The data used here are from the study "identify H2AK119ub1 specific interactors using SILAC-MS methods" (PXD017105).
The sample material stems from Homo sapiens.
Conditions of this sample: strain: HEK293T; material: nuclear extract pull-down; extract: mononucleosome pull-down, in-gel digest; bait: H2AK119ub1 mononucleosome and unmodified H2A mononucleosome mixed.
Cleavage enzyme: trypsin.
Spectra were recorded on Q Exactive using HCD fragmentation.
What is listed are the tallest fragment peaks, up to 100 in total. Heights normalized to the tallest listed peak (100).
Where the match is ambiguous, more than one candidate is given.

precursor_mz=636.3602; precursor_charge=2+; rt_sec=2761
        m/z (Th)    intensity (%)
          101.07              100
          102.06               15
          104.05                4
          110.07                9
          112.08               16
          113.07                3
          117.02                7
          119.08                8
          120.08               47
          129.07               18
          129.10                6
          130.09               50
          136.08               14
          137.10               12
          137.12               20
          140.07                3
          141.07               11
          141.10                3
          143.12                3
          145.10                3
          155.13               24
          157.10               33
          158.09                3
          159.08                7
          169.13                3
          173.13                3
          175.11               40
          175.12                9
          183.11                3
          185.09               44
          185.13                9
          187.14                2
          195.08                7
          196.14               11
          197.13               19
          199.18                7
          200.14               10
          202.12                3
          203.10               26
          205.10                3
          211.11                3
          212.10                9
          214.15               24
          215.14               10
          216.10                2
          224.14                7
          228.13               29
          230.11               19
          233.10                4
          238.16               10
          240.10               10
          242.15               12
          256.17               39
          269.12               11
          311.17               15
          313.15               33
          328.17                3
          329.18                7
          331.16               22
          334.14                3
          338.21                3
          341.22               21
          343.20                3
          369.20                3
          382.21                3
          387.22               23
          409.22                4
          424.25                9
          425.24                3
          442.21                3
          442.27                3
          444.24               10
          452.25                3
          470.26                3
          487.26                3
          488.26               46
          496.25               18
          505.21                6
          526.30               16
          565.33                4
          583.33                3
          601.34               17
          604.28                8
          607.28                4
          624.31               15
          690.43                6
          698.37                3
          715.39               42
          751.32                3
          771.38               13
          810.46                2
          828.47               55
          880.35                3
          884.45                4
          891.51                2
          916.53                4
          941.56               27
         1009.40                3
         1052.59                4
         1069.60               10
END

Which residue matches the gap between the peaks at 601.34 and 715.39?
The gap equals 114.05 and corresponds to asparagine (N), which has a residue mass of 114.04.

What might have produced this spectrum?
- TTQIINITMTK[+8.0142] | 99%

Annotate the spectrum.
| m/z | ion |
|---|---|
| 101.07 | imm Q |
| 828.47 | y7 |
| 488.26 | y4 |
| 185.09 | b2-H2O |
| 715.39 | y6 |
| 175.11 | a2 |
| 256.17 | y2 |
| 313.15 | b3-H2O |
| 941.56 | y8 |
| 203.10 | b2 |
| 155.13 | y1 |
| 387.22 | y3 |
| 331.16 | b3 |
| 341.22 | internal IIN |
| 137.12 | y1-H2O |
| 601.34 | y5 |
| 526.30 | y9-H2O(2+) |
| 311.17 | internal NIT-H2O |
| 444.24 | b4 |
| 238.16 | y2-H2O |
| 329.18 | internal NIT |
| 1052.59 | y9-NH3 |
| 104.05 | imm M |
| 334.14 | internal TMT |
| 470.26 | y4-H2O |
| 442.27 | internal INIT |
| 343.20 | internal TQI |
| 369.20 | y3-H2O |
| 583.33 | y5-H2O |
| 810.46 | y7-H2O |

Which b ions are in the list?
b2, b3 and b4.

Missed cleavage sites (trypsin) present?
No site was missed.

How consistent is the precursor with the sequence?
That is an error of +1.0 ppm, since the calculated m/z is 636.3596.

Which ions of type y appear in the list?
y1, y2, y3, y4, y5, y6, y7 and y8.